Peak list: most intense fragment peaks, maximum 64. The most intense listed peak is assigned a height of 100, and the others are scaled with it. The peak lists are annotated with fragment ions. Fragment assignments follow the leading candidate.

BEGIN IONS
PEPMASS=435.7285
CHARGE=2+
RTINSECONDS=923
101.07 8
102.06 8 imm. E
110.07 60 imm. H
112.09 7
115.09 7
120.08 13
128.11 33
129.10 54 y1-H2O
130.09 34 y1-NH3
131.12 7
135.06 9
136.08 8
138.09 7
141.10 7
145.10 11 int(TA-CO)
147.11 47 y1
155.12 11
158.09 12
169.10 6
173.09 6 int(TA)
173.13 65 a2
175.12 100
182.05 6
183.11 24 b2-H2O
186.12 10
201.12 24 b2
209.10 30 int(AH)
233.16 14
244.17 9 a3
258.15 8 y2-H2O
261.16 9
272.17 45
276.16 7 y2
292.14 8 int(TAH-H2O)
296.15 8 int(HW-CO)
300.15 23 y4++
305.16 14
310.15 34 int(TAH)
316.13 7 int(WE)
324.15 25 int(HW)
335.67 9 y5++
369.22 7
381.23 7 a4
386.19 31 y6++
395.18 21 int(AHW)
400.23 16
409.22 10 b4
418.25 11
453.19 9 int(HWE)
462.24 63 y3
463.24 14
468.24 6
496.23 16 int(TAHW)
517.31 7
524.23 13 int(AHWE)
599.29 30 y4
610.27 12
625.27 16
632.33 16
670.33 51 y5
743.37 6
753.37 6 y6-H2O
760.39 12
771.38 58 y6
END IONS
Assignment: VTAHWEK
Estimated confidence: secure
Also possible: none in contention
Modifications: none
Formula: C40H59N11O11
Theoretical neutral mass: 869.4396 Da
Intensity explained: 64%
Cleavages seen: 6 of 6
From protein: Leucine-rich repeat and WD repeat-containing protein 1 (LRWD1, Q9UFC0)
Protein positions: 145-151
Precursor neutral mass: 869.442 Da
Order taken from the database: none

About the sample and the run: Taxonomy: Homo sapiens. Sample details: run type: fraction series; strain: MHCC97H; material: cells; health: hepatocellular carcinoma; method: Q Exactive, data-dependent LC-MS/MS. Note that fragmentation was by HCD.